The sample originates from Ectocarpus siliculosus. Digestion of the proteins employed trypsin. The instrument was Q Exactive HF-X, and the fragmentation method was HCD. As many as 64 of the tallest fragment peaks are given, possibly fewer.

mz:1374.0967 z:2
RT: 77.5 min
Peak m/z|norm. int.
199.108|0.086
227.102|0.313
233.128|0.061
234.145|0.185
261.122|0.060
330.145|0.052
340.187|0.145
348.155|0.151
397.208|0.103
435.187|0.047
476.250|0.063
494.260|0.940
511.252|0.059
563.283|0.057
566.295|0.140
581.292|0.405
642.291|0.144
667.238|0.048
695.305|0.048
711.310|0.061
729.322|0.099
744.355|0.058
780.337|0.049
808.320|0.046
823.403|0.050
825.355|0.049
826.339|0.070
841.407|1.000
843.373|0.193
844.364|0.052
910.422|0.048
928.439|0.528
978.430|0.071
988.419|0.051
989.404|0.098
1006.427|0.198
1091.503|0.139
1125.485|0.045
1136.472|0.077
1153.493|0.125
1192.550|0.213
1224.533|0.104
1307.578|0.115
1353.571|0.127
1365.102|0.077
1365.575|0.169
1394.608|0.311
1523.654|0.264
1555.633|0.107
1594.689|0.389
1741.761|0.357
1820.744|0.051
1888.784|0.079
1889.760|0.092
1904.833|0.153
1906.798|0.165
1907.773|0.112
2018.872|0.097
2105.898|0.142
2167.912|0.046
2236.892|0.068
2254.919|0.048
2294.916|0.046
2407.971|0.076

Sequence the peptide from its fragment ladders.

The neutral mass calculated from the precursor m/z 1374.0967 and charge 2+ is 2746.179 Da.

Beginning at water plus a proton (19.018), read the y ions from the C-terminus:
y2 234.145: +215.127 = tentatively K + S, order unknown
y4 494.260: +260.115 = tentatively L/I + M(+15.99), or P + Y, order unknown
y5 581.292: +87.032 = S
y6 744.355: +163.063 = Y
y7 841.407: +97.052 = P
y8 928.439: +87.032 = S
y9 1091.503: +163.064 = Y
y10 1192.550: +101.047 = T
y11 1307.578: +115.028 = D
y12 1394.608: +87.030 = S
y13 1523.654: +129.046 = E
y14 1594.689: +71.035 = A
y15 1741.761: +147.072 = F
y16 1904.833: +163.072 = Y
y17 2018.872: +114.039 = N
y18 2105.898: +87.026 = S
Intact peptide (MH+) less the final y ion: 641.29 = a gap (residues unknown)

The b series is read from the N-terminus and starts from a proton (1.007):
b2 227.102: +226.095 = tentatively E + P, order unknown
b3 340.187: +113.085 = L/I
b4 397.208: +57.021 = G
b 511.252: +114.044 = tentatively N, or G + G
b 642.291: +131.039 = M
b 729.322: +87.031 = S
b 843.373: +114.051 = N
b 1006.427: +163.054 = Y
b 1153.493: +147.066 = F
b 1224.533: +71.040 = A
b 1353.571: +129.038 = E
b 1555.633: +202.062 = tentatively A + M, or D + S, order unknown

Putting the steps together: [226.095]LG[114.044]MSNYFAESDTYSPYS[260.115][215.127]. This is not a full sequence. Read L as L or I.

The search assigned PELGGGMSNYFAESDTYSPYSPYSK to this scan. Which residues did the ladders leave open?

226.095: PE, 226.095 by calculation
114.044: GG, 114.043 by calculation
260.115: PY, 260.116 by calculation
215.127: SK, 215.127 by calculation
Total: 2746.174 Da calculated, 2746.179 Da from the precursor.

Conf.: confident
Labelled peaks:
- 199.108: a2
- 227.102: b2
- 233.128: int(PY-28)
- 234.145: y2
- 261.122: int(PY)
- 330.145: int(FAE-18)
- 340.187: b3
- 348.155: int(FAE)
- 397.208: b4
- 435.187: int(FAES)
- 476.250: y4-18
- 494.260: y4
- 511.252: b6
- 563.283: y5-18
- 581.292: y5
- 642.291: b7
- 695.305: int(PYSPYS)
- 711.310: b8-18
- 729.322: b8
- 744.355: y6
- 823.403: y7-18
- 825.355: b9-18
- 826.339: b9-17
- 841.407: y7
- 843.373: b9
- 910.422: y8-18
- 928.439: y8
- 978.430: a10
- 988.419: b10-18
- 989.404: b10-17
- 1006.427: b10
- 1091.503: y9
- 1136.472: b11-17
- 1153.493: b11
- 1192.550: y10
- 1224.533: b12
- 1307.578: y11
- 1353.571: b13
- 1365.575: prec-17^2
- 1394.608: y12
- 1523.654: y13
- 1555.633: b15
- 1594.689: y14
- 1741.761: y15
- 1889.760: b18-17
- 1904.833: y16
- 2018.872: y17
- 2105.898: y18
- 2236.892: b21-17